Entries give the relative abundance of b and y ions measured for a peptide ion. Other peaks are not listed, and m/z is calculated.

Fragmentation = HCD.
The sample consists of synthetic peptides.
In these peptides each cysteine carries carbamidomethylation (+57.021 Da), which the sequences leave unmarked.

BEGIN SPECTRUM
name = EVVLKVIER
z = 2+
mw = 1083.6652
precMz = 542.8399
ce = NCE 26
Peak m/z	Relative intensity	Annotation
175.12	24	y1
229.12	55	b2
304.16	7	y2
322.71	10	y5++
328.19	54	b3
379.25	13	y6++
417.25	23	y3
428.78	100	y7++
441.27	13	b4
478.32	31	y8++
516.31	77	y4
569.37	5	b5
644.41	90	y5
668.43	9	b6
757.49	86	y6
856.56	55	y7
910.56	7	b8
END SPECTRUM

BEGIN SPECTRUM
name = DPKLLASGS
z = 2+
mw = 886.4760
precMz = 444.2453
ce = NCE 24
Peak m/z	Relative intensity	Annotation
106.05	77	y1
163.07	100	y2
213.09	8	b2
250.10	48	y3
284.18	1	b5++
319.70	6	b6++
321.14	38	y4
341.18	14	b3
363.21	14	b7++
386.73	40	y8++
391.72	15	b8++
434.22	9	y5
454.27	26	b4
547.31	7	y6
567.35	55	b5
638.39	88	b6
675.40	13	y7
725.42	71	b7
772.46	1	y8
782.44	44	b8
END SPECTRUM

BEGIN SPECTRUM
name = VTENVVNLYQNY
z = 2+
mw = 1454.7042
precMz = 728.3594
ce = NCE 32
Peak m/z	Relative intensity	Annotation
182.08	75	y1
201.12	34	b2
296.12	68	y2
330.17	9	b3
424.18	27	y3
444.21	99	b4
543.28	100	b5
587.25	12	y4
642.35	26	b6
700.33	4	y5
756.39	33	b7
869.47	66	b8
1032.54	8	b9
1160.59	4	b10
END SPECTRUM